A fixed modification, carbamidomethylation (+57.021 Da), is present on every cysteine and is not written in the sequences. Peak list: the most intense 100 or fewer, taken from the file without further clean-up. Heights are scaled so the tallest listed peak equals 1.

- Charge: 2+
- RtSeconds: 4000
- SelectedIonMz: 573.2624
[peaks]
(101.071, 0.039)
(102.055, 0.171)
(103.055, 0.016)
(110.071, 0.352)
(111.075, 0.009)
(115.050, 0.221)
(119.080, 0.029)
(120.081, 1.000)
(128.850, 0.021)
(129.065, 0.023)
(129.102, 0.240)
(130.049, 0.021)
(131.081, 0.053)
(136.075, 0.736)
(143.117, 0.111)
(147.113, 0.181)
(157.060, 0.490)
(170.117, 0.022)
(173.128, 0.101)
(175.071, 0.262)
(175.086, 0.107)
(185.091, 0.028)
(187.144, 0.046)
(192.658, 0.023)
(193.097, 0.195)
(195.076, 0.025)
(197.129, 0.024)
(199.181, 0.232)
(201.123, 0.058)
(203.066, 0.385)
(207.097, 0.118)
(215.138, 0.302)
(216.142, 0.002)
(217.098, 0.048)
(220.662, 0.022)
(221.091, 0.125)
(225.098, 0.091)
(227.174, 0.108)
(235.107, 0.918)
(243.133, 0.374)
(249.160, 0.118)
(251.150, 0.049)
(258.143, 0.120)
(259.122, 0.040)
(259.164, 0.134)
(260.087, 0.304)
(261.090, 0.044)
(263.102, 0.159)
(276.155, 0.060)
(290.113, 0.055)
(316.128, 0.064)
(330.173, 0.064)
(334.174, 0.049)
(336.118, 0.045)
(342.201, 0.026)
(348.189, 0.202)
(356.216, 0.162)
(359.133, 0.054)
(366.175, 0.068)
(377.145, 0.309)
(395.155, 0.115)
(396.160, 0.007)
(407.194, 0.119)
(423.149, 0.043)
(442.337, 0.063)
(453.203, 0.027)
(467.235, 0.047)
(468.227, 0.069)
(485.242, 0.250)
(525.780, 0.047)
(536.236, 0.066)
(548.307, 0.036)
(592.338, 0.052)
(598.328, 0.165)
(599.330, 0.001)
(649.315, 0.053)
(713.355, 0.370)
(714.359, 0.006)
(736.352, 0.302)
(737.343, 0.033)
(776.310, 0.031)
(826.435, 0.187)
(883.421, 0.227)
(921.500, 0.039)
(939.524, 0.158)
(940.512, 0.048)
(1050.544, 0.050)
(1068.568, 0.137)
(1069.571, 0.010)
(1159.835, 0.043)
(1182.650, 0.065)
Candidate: DFFSLEMEK (confidence 99%)
Monoisotopic mass: 1144.5111 Da | Precursor error: -0.7 ppm | Matched intensity: 29% | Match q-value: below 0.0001 | From protein: Tetratricopeptide repeat protein (HMPREF9195_00650, A0AA87NNT1) | Protein positions: 341-349 | Stretches of unproven order: D1-F2
Peak labels: 102.055: imm E, 120.081: imm F, 129.102: y1-18, 147.113: y1, 235.107: a2, 258.143: y2-18, 263.102: b2, 276.155: y2, 407.194: y3, 536.236: y4, 649.315: y5, 736.352: y6, 883.421: y7
Probably co-isolated: SDGYILELIDLHSNK/3 at m/z 572.97, with 203.066: b2, 260.087: b3, 348.189: y3, 423.149: b4, 485.242: y4, 598.328: y5, 713.355: y6, 826.435: y7, 939.524: y8, 1068.568: y9

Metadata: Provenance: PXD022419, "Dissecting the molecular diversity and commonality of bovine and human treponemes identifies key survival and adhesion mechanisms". The protein sample was treated with trypsin for digestion. Spectra were acquired on Q Exactive.